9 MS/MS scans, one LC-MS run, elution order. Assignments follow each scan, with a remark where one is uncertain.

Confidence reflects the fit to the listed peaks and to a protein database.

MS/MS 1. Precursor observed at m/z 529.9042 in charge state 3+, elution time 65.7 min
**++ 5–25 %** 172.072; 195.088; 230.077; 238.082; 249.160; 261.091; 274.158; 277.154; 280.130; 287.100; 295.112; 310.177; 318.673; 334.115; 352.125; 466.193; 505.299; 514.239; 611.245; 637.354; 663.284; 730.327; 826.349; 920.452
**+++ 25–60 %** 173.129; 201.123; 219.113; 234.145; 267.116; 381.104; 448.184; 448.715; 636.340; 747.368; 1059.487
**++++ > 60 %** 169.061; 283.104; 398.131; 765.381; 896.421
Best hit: EGNDLYMEMKE(me)SK (low) / EGNDLYMEMK(me)ESK (low)
Positional isomers that this scan does not fully resolve.
Marked peaks, taking the likeliest candidate: 169.061 (b2-H2O); 172.072 (internal GN); 230.077 (internal ND); 234.145 (y2); 249.160 (internal LY-CO); 261.091 (internal ME); 267.116 (internal YM-CO); 277.154 (internal LY); 283.104 (b3-H2O); 287.100 (internal GND); 295.112 (internal YM); 318.673 (y5^2); 398.131 (b4-H2O); 448.715 (y7^2); 505.299 (y4); 636.340 (y5); 747.368 (y6-H2O); 765.381 (y6); 896.421 (y7); 1059.487 (y8)

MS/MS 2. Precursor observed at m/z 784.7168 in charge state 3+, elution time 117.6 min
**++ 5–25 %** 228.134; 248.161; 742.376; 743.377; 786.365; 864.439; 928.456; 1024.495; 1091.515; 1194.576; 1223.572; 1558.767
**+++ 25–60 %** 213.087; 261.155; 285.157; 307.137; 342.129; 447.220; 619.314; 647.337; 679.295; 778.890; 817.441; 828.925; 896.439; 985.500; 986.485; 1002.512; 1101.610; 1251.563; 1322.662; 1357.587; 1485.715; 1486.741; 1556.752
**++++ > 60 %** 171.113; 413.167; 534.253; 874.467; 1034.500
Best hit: none found

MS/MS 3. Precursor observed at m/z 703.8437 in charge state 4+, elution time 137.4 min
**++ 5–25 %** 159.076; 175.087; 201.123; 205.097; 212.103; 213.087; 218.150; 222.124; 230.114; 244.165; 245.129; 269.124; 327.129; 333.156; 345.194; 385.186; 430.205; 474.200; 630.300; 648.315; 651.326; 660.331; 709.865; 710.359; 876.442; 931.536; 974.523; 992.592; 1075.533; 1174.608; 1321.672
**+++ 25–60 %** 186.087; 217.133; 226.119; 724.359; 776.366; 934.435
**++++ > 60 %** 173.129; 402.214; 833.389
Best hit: AGPFGQLFRPDNFIFGQSGAGNNW(ox)AK (very low)
Marked peaks: 186.087 (internal GAG); 201.123 (y2-NH3); 218.150 (y2); 226.119 (b3); 327.129 (internal PDN); 333.156 (internal FGQ); 402.214 (y3-H2O); 430.205 (b5); 474.200 (internal PDNF); 648.315 (y5); 724.359 (b13^2); 776.366 (y7); 833.389 (y8); 974.523 (b9)

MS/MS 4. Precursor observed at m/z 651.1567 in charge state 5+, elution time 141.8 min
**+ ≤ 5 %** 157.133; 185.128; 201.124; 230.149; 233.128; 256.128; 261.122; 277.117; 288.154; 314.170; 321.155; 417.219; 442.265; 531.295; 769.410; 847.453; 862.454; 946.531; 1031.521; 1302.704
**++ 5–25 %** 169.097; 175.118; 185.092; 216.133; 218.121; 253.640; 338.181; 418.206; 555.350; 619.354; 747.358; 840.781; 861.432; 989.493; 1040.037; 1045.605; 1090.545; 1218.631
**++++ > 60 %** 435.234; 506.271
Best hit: KSPAFTELETKPSIFETGIKVVDLLAPYR isolated at M+2 (fairly high)
Elemental formula: C151H241N35O44; Share of listed intensity explained: 79%
Marked peaks: 157.133 (internal LA-CO); 169.097 (internal PA); 175.118 (y1); 185.092 (internal SP); 185.128 (internal LA); 201.124 (internal SI); 216.133 (b2); 218.121 (y3^2); 230.149 (internal TK); 233.128 (internal PY-CO); 253.640 (y4^2); 256.128 (internal SPA); 261.122 (internal PY); 277.117 (internal FE); 314.170 (internal VVD); 321.155 (y2-NH3); 338.181 (y2); 418.206 (y3-NH3); 435.234 (y3); 442.265 (internal KVVD); 506.271 (y4); 531.295 (b5); 619.354 (y5); 946.531 (y8); 1045.605 (y9)

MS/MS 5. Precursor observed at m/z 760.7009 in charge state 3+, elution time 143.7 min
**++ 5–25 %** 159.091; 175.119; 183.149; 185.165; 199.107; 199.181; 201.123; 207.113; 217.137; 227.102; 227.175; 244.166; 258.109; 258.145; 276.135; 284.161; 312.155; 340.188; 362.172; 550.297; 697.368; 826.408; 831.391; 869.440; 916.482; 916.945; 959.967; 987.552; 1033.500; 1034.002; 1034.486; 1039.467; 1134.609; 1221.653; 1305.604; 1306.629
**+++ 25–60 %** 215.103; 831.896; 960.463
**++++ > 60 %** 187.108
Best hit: DVFSGIGAEVTEQVEFGAFQK and a sodium ion in place of a proton (+21.982 Da), position not fixed by the fragments (low)
Marked peaks: 187.108 (a2); 215.103 (b2); 258.109 (internal GAE); 258.145 (y2-NH3); 276.135 (internal FGA); 362.172 (b3); 550.297 (y5); 697.368 (y6); 826.408 (y7); 831.391 (y15^2); 831.896 (y15^2 iso1); 959.967 (y18^2); 960.463 (y18^2 iso1); 1033.500 (y19^2); 1034.002 (y19^2 iso1); 1305.604 (y11)

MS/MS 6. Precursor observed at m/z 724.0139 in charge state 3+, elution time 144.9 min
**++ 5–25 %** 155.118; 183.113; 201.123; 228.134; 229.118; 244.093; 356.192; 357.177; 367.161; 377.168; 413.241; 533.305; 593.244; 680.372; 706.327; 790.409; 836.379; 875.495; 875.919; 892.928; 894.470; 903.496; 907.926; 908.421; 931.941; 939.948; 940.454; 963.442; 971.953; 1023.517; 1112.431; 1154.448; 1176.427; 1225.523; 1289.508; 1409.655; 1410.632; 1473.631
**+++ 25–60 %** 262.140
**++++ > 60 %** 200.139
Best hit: NLQDIIAILGM(ox)DELSEDDK and a sodium ion in place of a proton (+21.982 Da), position not fixed by the fragments (fairly high)
Marked peaks: 183.113 (internal LS-H2O); 200.139 (a2); 201.123 (internal LS); 228.134 (b2); 229.118 (internal DI); 244.093 (internal QD); 262.140 (y2); 356.192 (b3); 357.177 (internal LQD); 377.168 (y3); 413.241 (internal DIIA); 593.244 (y5); 680.372 (b6-NH3); 706.327 (y6); 875.919 (y16-CH4SO^2); 907.926 (y16^2); 908.421 (y16^2 iso1); 939.948 (y17-CH4SO^2); 940.454 (y17-CH4SO^2 iso1); 963.442 (y17-NH3^2); 971.953 (y17^2); 1112.431 (y10-CH4SO); 1176.427 (y10); 1225.523 (y11-CH4SO); 1289.508 (y11); 1473.631 (y13)

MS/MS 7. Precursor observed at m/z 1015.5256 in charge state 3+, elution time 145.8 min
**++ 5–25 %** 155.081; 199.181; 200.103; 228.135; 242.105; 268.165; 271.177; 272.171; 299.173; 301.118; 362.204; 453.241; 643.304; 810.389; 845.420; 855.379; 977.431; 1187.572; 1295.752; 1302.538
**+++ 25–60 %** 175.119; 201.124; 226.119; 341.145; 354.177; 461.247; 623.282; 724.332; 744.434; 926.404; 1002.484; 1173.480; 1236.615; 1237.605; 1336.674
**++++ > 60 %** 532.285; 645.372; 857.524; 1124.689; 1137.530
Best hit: EQTLNQILTEMDGFEGNPGIIVIAATNR (fairly high)
Elemental formula: C131H214N36O45S; Share of listed intensity explained: 45%
Marked peaks: 155.081 (internal PG); 175.119 (y1); 228.135 (internal LN); 268.165 (internal PGI); 341.145 (b3-H2O); 461.247 (y4); 532.285 (y5); 645.372 (y6); 744.434 (y7); 810.389 (b7-NH3); 857.524 (y8); 1002.484 (y19^2); 1124.689 (y11); 1295.752 (y13)

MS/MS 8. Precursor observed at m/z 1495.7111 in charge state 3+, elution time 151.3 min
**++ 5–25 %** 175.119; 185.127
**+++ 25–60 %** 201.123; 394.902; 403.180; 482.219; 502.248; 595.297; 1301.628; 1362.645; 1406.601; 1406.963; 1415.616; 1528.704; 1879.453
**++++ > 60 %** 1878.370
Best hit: VSDTVVEPYN(deam)ATLSVHQLVENSDEVMVIDNEALYDIC(cam)FR (very low) / VSDTVVEPYNATLSVHQLVEN(deam)SDEVMVIDNEALYDIC(cam)FR (very low) / VSDTVVEPYNATLSVHQ(deam)LVENSDEVMVIDNEALYDIC(cam)FR (very low)
Marked peaks, taking the likeliest candidate: 175.119 (y1); 185.127 (internal AL); 201.123 (internal TV); 403.180 (b4); 482.219 (y3); 502.248 (b5); 595.297 (y4); 1415.616 (y11); 1528.704 (y12); 1878.370 (y32^2)

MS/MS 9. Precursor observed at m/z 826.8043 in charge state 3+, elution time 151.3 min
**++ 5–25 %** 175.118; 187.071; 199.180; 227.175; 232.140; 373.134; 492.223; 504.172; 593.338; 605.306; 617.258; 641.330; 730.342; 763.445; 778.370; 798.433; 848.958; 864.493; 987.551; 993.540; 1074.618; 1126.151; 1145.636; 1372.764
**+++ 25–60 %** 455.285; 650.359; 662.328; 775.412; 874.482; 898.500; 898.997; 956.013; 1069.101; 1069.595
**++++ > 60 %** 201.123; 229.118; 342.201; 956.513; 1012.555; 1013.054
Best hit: unassigned

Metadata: Proteins were subjected to digestion with trypsin. Mass spectrometer used: Q Exactive.